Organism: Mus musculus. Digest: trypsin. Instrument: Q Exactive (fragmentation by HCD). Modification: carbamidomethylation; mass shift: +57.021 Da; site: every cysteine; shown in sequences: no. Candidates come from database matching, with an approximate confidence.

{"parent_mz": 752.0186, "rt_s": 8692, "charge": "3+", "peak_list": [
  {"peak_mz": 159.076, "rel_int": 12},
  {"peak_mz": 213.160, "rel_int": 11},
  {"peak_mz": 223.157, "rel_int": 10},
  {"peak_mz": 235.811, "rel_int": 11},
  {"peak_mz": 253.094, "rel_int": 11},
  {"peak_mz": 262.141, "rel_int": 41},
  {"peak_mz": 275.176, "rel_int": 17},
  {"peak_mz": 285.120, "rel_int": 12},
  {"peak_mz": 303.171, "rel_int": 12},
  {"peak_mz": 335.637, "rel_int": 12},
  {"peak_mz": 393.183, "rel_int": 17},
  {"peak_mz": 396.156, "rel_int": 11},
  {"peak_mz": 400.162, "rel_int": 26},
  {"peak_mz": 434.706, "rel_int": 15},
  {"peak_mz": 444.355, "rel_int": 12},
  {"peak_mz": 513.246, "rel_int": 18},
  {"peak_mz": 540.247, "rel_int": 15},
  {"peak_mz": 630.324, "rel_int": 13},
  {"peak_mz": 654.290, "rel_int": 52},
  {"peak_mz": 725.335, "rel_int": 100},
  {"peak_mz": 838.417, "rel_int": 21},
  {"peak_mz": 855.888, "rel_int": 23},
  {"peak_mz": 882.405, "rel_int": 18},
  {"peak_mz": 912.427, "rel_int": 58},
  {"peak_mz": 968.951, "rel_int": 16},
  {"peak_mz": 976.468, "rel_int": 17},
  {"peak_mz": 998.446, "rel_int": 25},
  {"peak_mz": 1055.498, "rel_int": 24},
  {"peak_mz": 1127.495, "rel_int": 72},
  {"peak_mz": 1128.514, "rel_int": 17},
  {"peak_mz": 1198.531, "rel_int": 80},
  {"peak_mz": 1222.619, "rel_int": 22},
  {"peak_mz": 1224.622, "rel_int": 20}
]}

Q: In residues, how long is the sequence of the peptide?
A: 20 residues long.

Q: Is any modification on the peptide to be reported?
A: No modification to report.

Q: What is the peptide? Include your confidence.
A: GSGTQLFDHIAECLANFMDK
How sure: near certain

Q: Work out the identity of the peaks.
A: [(159.076, "int GT"), (253.094, "int DH"), (262.141, "y2"), (285.120, "b4-H2O"), (393.183, "y3"), (400.162, "int FDH"), (513.246, "int LFDH"), (540.247, "y4"), (654.290, "y5"), (725.335, "y6"), (838.417, "y7"), (855.888, "y14^2"), (912.427, "y15^2"), (976.468, "y16^2"), (998.446, "y8"), (1055.498, "y18^2"), (1127.495, "y9"), (1198.531, "y10")]

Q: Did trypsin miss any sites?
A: Zero missed sites.

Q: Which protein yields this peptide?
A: Hexokinase-2 (Hk2, O08528), residues 121 to 140.

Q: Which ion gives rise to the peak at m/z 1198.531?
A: The signal at m/z 1198.531 is annotated y10: the last 10 residues (AECLANFMDK), charge 1+.

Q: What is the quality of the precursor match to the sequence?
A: The theoretical m/z is 752.0138, which gives an error of +6.4 ppm.